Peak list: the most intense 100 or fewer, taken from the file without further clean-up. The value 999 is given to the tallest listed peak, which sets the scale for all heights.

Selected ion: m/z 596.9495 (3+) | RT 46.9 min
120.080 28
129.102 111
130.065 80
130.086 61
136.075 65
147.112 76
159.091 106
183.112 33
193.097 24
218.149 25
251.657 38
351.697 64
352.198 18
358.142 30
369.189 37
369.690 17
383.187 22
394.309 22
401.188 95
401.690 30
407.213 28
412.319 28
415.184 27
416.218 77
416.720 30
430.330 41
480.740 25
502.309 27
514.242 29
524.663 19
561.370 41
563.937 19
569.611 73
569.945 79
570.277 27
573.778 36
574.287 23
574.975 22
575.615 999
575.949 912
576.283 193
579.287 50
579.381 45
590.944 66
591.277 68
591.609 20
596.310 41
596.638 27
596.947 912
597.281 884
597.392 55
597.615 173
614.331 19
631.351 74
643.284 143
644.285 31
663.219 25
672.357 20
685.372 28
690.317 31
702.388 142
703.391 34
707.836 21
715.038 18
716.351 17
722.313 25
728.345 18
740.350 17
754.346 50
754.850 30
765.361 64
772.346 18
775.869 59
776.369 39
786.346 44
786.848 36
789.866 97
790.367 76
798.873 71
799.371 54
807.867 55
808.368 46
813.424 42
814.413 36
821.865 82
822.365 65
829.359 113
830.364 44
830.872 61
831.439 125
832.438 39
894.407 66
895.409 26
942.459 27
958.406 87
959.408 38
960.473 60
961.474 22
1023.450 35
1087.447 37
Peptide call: [-17.0265]-QVM[+15.9949]REWEEAERQAK
Probability: 0.99
Calculated monoisotopic mass: 1787.8261 Da
Matched intensity: 79%
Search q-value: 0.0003
Source protein: Amyloid-beta precursor protein (APP, P05067)
Residues: 408-421
Stretches of unproven order: Q1-V2
Assigned peaks:
prec-CH4SO(3+): 575.615
prec(3+): 596.947
prec-CH4SO(3+) 13C: 575.949
prec(3+) 13C: 597.281
prec-CH4SO(3+) 13C2: 576.283
prec(3+) 13C2: 597.615
b5: 643.284
y6: 702.388
b6: 829.359
y1-H2O: 129.102
imm. W: 159.091
y12(2+): 789.866
b7: 958.406
b13(2+): 821.865
y7(2+): 416.218
y12(2+) 13C: 790.367
y1: 147.112
y5: 631.351
prec-H2O(3+) 13C: 591.277
prec-H2O(3+): 590.944
b7-CH4SO: 894.407
b13(2+) 13C: 822.365
y6(2+): 351.697
b6-CH4SO: 765.361
y1-NH3: 130.086
y8: 960.473
b5-CH4SO: 579.287
b6 13C: 830.364
b12(2+): 786.346
y7-H2O: 813.424
y4(2+): 251.657
b7 13C: 959.408
b8: 1087.447
b12(2+) 13C: 786.848
y9(2+): 573.778
b8-CH4SO: 1023.450
y6 13C: 703.391
a2: 183.112
b5 13C: 644.285
b3: 358.142
y7(2+) 13C: 416.720
b4: 514.242
y7-H2O(2+): 407.213
y4: 502.309
y8-H2O: 942.459
b6(2+): 415.184
b7-CH4SO 13C: 895.409
y2: 218.149
y8(2+): 480.740
b11(2+): 722.313
b2-H2O: 193.097
y8 13C: 961.474
y11-NH3(2+): 707.836
prec-H2O(3+) 13C2: 591.609
y6(2+) 13C: 352.198
y11(2+): 716.351

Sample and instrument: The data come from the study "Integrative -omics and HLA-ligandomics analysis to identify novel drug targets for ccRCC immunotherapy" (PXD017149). The sample under study is from Homo sapiens. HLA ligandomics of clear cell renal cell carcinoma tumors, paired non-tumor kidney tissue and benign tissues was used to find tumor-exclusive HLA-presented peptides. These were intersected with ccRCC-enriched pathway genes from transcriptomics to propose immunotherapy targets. Sample details: material: tumor tissue; clinical group: clear cell renal cell carcinoma; extract: HLA class II peptides (Tü39 and L243 immunoprecipitation). Keep in mind that nobody digested this sample with a protease before measuring it. For these measurements the instrument was LTQ Orbitrap and fragmentation was done by HCD.